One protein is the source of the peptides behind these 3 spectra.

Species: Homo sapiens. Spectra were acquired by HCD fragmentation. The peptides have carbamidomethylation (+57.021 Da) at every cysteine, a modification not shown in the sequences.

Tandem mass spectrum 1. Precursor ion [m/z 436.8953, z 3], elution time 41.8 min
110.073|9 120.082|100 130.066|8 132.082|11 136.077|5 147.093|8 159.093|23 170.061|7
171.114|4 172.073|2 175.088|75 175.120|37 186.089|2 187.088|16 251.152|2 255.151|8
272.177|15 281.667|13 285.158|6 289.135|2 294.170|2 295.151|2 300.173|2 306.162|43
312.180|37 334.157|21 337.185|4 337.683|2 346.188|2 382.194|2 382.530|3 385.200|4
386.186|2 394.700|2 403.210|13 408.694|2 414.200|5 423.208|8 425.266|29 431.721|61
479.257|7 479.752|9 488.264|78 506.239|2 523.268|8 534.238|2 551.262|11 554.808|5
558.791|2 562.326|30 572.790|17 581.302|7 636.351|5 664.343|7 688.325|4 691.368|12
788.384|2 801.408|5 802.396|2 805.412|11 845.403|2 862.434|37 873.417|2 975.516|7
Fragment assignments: 175.120 y1 | 312.180 y2 | 425.266 y3 | 562.326 y4 | 281.667 y4++ | 691.368 y5 | 346.188 y5++ | 805.412 y6 | 403.210 y6++ | 862.434 y7 | 431.721 y7++ | 975.516 y8 | 488.264 y8++ | 581.302 y9++ | 334.157 b2 | 294.170 y2-H2O | 295.151 y2-NH3 | 337.185 y5-H2O++ | 788.384 y6-NH3 | 394.700 y6-NH3++ | 845.403 y7-NH3 | 423.208 y7-NH3++ | 479.257 y8-H2O++ | 479.752 y8-NH3++ | 572.790 y9-NH3++ | 306.162 a2 | 171.114 int. LG | 172.073 int. GN | 251.152 int. HI | 272.177 int. WL-CO | 285.158 int. LGN | 300.173 int. WL | 414.200 int. LGNE | 110.073 imm H | 120.082 imm F | 159.093 imm W
Best hit: FWLGNEHIHR [99%]

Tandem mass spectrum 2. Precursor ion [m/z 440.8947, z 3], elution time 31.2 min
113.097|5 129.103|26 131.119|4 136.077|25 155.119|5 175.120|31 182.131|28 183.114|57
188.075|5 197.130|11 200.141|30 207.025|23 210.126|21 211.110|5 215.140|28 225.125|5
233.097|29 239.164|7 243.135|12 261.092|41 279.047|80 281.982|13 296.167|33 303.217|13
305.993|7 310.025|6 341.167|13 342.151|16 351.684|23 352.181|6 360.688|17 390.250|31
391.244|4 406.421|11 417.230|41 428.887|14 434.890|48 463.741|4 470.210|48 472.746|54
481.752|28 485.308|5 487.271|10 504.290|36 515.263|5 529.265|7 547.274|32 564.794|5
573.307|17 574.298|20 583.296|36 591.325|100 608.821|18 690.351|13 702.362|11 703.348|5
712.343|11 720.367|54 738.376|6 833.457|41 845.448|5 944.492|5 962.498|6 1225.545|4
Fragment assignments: 175.120 y1 | 303.217 y2 | 390.250 y3 | 504.290 y4 | 591.325 y5 | 296.167 y5++ | 720.367 y6 | 360.688 y6++ | 833.457 y7 | 417.230 y7++ | 962.498 y8 | 481.752 y8++ | 547.274 y9++ | 487.271 y4-NH3 | 574.298 y5-NH3 | 702.362 y6-H2O | 703.348 y6-NH3 | 351.684 y6-H2O++ | 944.492 y8-H2O | 472.746 y8-H2O++ | 210.126 b2-H2O | 211.110 b2-NH3 | 341.167 b3-H2O | 342.151 b3-NH3 | 470.210 b4-H2O | 583.296 b5-H2O | 712.343 b6-H2O | 200.141 a2 | 434.890 precursor-H2O+++ | 215.140 int. EL-CO | 225.125 int. EL-H2O | 233.097 int. ME-CO | 243.135 int. EL | 261.092 int. ME
Best hit: QVMELESNSKR [99%]

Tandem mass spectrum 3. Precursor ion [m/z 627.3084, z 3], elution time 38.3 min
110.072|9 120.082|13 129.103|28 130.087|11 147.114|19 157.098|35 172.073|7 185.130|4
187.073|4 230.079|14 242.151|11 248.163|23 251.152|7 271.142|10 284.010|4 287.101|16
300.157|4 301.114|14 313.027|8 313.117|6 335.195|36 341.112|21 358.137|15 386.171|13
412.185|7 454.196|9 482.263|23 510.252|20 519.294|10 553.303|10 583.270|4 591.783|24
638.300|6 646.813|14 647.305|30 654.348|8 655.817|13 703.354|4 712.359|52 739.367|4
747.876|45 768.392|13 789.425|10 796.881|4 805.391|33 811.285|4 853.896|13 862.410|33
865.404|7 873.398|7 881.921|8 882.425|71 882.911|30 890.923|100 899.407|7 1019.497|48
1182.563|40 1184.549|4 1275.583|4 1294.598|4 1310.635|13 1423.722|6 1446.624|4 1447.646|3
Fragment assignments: 147.114 y1 | 248.163 y2 | 335.195 y3 | 482.263 y4 | 553.303 y5 | 654.348 y6 | 768.392 y7 | 1019.497 y9 | 510.252 y9++ | 1182.563 y10 | 591.783 y10++ | 1310.635 y11 | 655.817 y11++ | 1423.722 y12 | 712.359 y12++ | 747.876 y13++ | 805.391 y14++ | 862.410 y15++ | 890.923 y16++ | 157.098 b2 | 271.142 b3 | 386.171 b4 | 130.087 y1-NH3 | 865.404 y8-NH3 | 583.270 y10-NH3++ | 646.813 y11-H2O++ | 647.305 y11-NH3++ | 703.354 y12-H2O++ | 739.367 y13-NH3++ | 796.881 y14-NH3++ | 853.896 y15-NH3++ | 881.921 y16-H2O++ | 129.103 a2 | 172.073 int. GN | 185.130 int. AL | 187.073 int. DA | 230.079 int. ND | 242.151 int. LQ | 287.101 int. GND | 300.157 int. DAL | 301.114 int. NDA | 358.137 int. GNDA | 110.072 imm H | 120.082 imm F
Best hit: VGNDALQYHNNTAFSTK [99%]

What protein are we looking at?
Angiopoietin-related protein 7 (ANGPTL7, O43827).

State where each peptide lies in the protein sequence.
QVMELESNSKR (80-90), FWLGNEHIHR (202-211), VGNDALQYHNNTAFSTK (258-274).

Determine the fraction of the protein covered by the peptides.
The peptides cover 38 of the 346 residues, i.e. 11%.